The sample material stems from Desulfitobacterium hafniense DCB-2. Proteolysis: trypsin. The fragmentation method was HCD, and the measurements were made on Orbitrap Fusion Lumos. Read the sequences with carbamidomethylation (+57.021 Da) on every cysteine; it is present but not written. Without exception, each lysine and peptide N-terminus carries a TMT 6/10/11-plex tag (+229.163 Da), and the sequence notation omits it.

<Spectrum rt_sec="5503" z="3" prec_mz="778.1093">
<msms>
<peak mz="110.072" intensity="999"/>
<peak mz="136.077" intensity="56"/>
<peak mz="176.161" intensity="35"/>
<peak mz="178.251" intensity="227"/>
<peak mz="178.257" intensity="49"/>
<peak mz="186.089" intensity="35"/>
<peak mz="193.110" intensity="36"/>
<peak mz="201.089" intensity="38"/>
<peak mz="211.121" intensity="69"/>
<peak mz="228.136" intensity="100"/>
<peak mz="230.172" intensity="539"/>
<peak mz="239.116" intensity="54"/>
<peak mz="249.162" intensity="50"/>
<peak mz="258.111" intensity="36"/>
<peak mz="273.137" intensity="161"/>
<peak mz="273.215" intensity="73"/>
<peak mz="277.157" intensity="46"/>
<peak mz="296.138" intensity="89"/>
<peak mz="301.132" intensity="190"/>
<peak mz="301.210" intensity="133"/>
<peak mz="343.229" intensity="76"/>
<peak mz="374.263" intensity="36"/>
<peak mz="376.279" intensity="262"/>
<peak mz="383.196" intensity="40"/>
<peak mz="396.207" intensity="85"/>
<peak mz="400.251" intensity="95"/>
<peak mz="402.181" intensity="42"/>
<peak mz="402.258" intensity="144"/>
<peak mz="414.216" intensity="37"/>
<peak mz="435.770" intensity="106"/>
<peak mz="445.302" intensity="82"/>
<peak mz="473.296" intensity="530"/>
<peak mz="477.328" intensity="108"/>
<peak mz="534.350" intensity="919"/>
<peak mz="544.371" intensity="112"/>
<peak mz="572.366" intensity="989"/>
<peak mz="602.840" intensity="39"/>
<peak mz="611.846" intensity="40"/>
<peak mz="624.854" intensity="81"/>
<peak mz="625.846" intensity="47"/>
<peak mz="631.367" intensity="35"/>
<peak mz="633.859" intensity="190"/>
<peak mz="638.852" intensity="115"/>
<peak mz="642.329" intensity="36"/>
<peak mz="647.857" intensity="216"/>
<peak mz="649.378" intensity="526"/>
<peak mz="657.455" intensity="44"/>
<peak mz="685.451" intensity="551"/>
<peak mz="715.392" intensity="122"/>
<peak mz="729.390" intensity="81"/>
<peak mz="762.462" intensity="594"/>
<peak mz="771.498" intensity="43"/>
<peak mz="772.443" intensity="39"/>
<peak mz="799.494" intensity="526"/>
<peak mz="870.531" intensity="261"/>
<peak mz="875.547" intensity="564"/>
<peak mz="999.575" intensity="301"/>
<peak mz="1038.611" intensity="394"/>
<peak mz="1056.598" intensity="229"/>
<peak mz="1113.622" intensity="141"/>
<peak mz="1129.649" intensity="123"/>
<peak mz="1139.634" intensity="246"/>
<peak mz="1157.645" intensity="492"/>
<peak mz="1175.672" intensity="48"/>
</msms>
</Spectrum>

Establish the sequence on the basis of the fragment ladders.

The uncharged mass of the precursor at m/z 778.1093 (3+) is 2331.306 Da.

Take water plus a proton (19.018) as the start and read the y series from the C-terminus:
y1 376.279: +357.261 = K(+229.16)
y2 477.328: +101.049 = T
y3 534.350: +57.022 = G
y4 649.378: +115.028 = perhaps D
y5 762.462: +113.084 = L/I
y6 875.547: +113.085 = L/I
y7 1038.611: +163.064 = Y
y8 1175.672: +137.061 = H
Last y -> MH+ (whole peptide): 1156.64 = unidentified residues

b series, read from the N-terminus, starting from a proton (1.007):
b1 301.210: +300.203 = A with the terminal +229.16
b2 402.258: +101.048 = T
b3 473.296: +71.038 = A
b4 572.366: +99.070 = V
b5 685.451: +113.085 = L/I
b6 799.494: +114.043 = N
b7 870.531: +71.037 = A
b8 999.575: +129.044 = E
b9 1056.598: +57.023 = G
b10 1157.645: +101.047 = T

Partial sequence: ATAVLNAEGTHYLL<115.028>GTK. Each L may be isoleucine.

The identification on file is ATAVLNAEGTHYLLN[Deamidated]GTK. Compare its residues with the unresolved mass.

The gap of 115.028 is N[Deamidated], calculated 115.027.
Calculated mass 2331.284 Da; observed 2331.306 Da.

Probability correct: 99%
Ions assigned:
110.072,H immonium
136.077,Y immonium
186.089,int. NA
201.089,int. AE
211.121,int. TH-CO
228.136,int. LN
230.172,intact tag
239.116,int. TH
249.162,int. YL-CO
258.111,int. AEG
273.137,int. HY-CO
273.215,a1
277.157,int. YL
296.138,int. GTH
301.132,int. HY
301.210,b1
374.263,a2
376.279,y1
402.181,int. THY
402.258,b2
414.216,int. HYL
445.302,a3
473.296,b3
477.328,y2
534.350,y3
544.371,a4
572.366,b4
631.367,y4-H2O
647.857,b11^2
649.378,y4
657.455,a5
685.451,b5
729.390,b12^2
762.462,y5
771.498,a6
799.494,b6
870.531,b7
875.547,y6
999.575,b8
1038.611,y7
1056.598,b9
1129.649,a10
1139.634,b10-H2O
1157.645,b10
1175.672,y8